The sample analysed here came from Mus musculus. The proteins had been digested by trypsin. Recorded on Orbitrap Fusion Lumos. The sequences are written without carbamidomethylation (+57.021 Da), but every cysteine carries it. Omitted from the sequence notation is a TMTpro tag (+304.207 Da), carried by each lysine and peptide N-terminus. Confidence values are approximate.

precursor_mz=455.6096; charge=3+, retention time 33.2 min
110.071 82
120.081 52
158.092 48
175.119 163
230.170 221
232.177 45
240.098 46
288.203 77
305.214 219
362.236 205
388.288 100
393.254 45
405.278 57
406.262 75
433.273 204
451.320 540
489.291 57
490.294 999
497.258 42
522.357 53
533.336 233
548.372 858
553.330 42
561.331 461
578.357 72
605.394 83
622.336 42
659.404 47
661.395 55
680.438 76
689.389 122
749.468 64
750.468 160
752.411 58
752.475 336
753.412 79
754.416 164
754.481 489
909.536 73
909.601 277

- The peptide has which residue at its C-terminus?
  K, lysine.

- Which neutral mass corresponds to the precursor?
  1363.807 Da, i.e. (m/z − 1.00728) × 3.

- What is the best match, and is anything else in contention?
  1. GAGAQQPK, probability 0.99

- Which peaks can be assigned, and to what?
  451.320 y1; 548.372 y2; 362.236 b1; 433.273 b2; 490.294 b3; 561.331 b4; 689.389 b5; 659.404 y3-NH3; 405.278 a2; 533.336 a4; 661.395 a5; 305.214 cleaved tag